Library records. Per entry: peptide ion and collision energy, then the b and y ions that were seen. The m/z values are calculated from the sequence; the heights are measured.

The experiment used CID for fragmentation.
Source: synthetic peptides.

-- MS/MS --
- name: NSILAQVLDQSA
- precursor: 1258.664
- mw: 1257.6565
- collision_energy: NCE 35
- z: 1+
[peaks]
1169.616:999 b11
1144.621:20 y11
1082.584:619 b10
1057.589:30 y10
954.525:310 b9
944.505:80 y9
839.499:170 b8
831.421:60 y8
760.384:70 y7
726.414:320 b7
632.325:40 y6
627.346:60 b6
499.287:30 b5

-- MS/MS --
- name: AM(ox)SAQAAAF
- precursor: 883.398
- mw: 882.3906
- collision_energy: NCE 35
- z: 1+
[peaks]
812.361:10 y8
718.319:999 b8
665.325:30 y7
647.282:440 b7
578.293:10 y6
576.245:140 b6
507.256:40 y5
505.208:70 b5
377.149:10 b4

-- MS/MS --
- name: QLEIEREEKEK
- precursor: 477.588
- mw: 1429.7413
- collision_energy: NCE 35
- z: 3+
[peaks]
651.849:111 y10^2
642.825:999 b10^2
595.307:666 y9^2
530.785:666 y8^2
474.243:222 y7^2
409.722:333 y6^2

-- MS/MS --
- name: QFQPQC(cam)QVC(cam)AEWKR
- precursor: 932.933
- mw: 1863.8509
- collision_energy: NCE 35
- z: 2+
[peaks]
1690.746:40 b13
1589.731:40 y12
1562.651:20 b12
1461.673:689 y11
1376.572:60 b11
1364.620:30 y10
1236.561:120 y9
1176.492:10 b9
1076.531:120 y8
1016.462:50 b8
948.472:110 y7
917.393:40 b7
868.903:30 y13^2
849.404:300 y6
845.877:20 b13^2
795.369:170 y12^2
789.335:20 b6
731.340:999 y11^2
689.373:130 y5
682.814:20 y10^2
629.304:20 b5
618.336:100 y4
538.769:10 y8^2
501.246:20 b4
489.293:220 y3
404.193:120 b3
303.214:30 y2
276.134:10 b2

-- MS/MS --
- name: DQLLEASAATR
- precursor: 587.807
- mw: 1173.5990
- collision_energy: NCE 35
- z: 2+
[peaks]
1000.495:50 b10
931.521:390 y9
899.447:150 b9
828.410:120 b8
818.437:669 y8
757.373:320 b7
705.353:999 y7
670.341:320 b6
599.304:170 b5
576.310:929 y6
530.293:230 y10^2
505.273:470 y5
470.261:559 b4
466.264:20 y9^2
418.241:310 y4
409.722:40 y8^2
357.177:639 b3
353.180:30 y7^2
347.204:220 y3
288.659:10 y6^2
276.167:150 y2
244.093:500 b2
175.119:40 y1

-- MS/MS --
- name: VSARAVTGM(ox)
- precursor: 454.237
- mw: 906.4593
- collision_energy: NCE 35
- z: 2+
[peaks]
808.398:120 y8
742.421:320 b8
721.366:230 y7
685.399:549 b7
650.329:60 y6
584.352:999 b6
494.228:40 y5
485.283:60 b5
423.191:120 y4
414.246:110 b4
404.703:140 y8^2
371.714:50 b8^2
361.187:50 y7^2
343.203:20 b7^2
325.668:20 y6^2
324.122:659 y3
223.075:280 y2
187.108:50 b2
166.053:340 y1